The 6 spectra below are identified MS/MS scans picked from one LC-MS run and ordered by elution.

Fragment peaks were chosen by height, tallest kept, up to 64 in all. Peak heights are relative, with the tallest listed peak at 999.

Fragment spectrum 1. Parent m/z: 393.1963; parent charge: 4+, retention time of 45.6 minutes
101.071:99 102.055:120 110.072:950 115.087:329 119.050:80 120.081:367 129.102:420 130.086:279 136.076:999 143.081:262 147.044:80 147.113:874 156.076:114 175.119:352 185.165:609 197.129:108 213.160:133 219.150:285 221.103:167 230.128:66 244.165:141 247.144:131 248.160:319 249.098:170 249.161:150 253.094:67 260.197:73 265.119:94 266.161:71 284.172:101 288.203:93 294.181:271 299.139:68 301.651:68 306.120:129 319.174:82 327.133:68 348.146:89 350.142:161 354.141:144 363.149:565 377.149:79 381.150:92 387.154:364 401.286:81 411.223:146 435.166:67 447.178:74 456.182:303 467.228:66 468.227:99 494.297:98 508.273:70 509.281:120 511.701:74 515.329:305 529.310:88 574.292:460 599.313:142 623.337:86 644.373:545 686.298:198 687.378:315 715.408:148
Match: YDHTINQVDSLHK - high
Annotation:
101.071: imm(Q)
110.072: imm(H)
129.102: y1-H2O
130.086: y1-NH3
136.076: imm(Y)
147.113: y1
266.161: y2-H2O
284.172: y2
354.141: int DHT
467.228: int DHTI
599.313: y5

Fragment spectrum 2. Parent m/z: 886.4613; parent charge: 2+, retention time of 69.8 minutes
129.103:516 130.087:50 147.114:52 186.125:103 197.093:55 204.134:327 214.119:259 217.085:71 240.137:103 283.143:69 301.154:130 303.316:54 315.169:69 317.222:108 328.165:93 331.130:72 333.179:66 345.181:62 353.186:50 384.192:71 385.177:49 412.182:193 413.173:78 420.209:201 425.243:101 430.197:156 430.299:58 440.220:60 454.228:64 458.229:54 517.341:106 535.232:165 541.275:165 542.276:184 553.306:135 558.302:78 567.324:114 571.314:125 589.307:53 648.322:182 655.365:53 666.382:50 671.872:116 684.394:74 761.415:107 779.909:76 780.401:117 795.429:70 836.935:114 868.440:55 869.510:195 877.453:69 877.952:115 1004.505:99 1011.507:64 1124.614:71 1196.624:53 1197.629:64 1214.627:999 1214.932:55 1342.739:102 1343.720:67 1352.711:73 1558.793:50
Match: VNSEKPINEILDSEGK - very high
Annotation:
129.103: y1-H2O
130.087: y1-NH3
147.114: y1
186.125: a2
197.093: b2-NH3
204.134: y2
214.119: b2
217.085: int SE
283.143: b3-H2O
301.154: b3
315.169: y3-H2O
331.130: int NSE
333.179: y3
345.181: int SEK
412.182: b4-H2O
413.173: b4-NH3
420.209: y4
430.197: b4
535.232: y5
541.275: b5-NH3
558.302: b5
648.322: y6
671.872: y12 2+
761.415: y7
779.909: y14 2+
836.935: y15 2+
877.453: parent-H2O 2+
877.952: parent-NH3 2+
1004.505: y9
1011.507: b9
1124.614: b10
1196.624: y11-H2O
1197.629: y11-NH3
1214.627: y11
1342.739: y12
1352.711: b12
1558.793: y14

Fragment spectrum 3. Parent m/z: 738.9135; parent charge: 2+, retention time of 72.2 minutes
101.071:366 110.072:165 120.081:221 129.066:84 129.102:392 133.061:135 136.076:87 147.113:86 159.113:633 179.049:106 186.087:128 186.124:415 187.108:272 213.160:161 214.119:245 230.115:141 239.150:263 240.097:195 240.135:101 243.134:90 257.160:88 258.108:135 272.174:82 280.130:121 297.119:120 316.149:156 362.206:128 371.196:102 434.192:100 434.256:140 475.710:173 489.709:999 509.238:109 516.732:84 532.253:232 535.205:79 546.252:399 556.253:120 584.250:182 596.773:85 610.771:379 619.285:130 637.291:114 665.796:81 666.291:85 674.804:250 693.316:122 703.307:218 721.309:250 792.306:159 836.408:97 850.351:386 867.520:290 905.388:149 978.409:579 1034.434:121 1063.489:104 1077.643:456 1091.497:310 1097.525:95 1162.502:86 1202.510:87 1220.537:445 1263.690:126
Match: NVADPLPADALKPR - high
Annotation:
186.124: a2
214.119: b2
257.160: a3
272.174: y2
434.256: y8 2+
867.520: y8
1077.643: y10
1263.690: y12

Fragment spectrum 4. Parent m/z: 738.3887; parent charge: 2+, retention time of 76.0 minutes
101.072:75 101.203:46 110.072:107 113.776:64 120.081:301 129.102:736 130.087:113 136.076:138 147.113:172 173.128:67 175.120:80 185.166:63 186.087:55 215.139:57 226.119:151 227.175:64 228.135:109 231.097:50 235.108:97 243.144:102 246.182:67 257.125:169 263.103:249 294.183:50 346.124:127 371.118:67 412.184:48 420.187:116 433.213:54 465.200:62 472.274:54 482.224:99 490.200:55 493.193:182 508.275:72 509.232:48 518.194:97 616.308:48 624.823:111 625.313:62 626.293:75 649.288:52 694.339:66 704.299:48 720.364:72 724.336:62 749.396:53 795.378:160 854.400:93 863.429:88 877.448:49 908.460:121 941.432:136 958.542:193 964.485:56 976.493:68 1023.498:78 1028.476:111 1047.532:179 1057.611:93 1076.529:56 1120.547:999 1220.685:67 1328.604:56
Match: LNKPDIAIEC(+57.02)FR - very high
Annotation:
120.081: imm(F)
175.120: y1
228.135: b2
465.200: y3-NH3
482.224: y3
616.308: y10-NH3 2+
624.823: y10 2+
724.336: y5
795.378: y6
908.460: y7
1023.498: y8
1120.547: y9

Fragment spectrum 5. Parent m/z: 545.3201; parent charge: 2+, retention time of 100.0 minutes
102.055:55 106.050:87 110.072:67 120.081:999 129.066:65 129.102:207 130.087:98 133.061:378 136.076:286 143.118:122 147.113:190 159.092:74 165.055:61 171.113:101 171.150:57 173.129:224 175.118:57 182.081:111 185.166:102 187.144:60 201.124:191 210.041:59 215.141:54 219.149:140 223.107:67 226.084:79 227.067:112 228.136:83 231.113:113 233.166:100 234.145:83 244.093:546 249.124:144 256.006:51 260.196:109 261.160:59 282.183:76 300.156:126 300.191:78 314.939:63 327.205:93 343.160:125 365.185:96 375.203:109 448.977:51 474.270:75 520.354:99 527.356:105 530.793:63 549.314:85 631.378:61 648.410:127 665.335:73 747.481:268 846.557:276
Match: DQVVQFILK - very high
Annotation:
120.081: imm(F)
129.102: y1-H2O
130.087: y1-NH3
147.113: y1
226.084: b2-H2O
227.067: b2-NH3
228.136: int QV
233.166: int FI-CO
244.093: b2
260.196: y2
261.160: int FI
327.205: int QVV
343.160: b3
375.203: int VQF
474.270: int VVQF
520.354: y4
631.378: y5-NH3
648.410: y5
747.481: y6
846.557: y7

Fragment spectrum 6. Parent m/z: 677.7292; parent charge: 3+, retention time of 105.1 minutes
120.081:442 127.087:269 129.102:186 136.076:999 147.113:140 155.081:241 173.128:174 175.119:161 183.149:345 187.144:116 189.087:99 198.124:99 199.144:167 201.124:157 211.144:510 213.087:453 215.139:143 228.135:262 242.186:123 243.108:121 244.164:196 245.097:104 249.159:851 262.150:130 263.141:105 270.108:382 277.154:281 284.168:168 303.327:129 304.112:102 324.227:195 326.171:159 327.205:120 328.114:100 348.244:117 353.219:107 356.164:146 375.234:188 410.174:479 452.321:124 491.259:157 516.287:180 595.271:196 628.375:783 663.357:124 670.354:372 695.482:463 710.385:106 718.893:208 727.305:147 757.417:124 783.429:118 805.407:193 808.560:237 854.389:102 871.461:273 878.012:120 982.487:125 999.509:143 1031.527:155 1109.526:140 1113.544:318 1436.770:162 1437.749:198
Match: YLSTITETNSILPILKPK - high
Annotation:
129.102: y1-H2O
136.076: imm(Y)
147.113: y1
244.164: y2
249.159: a2
277.154: b2
324.227: int ILP
348.244: y6 2+
452.321: int PILK
695.482: y6
808.560: y7
878.012: y16 2+

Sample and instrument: Proteins were proteolysed with trypsin. The data were collected using HCD fragmentation.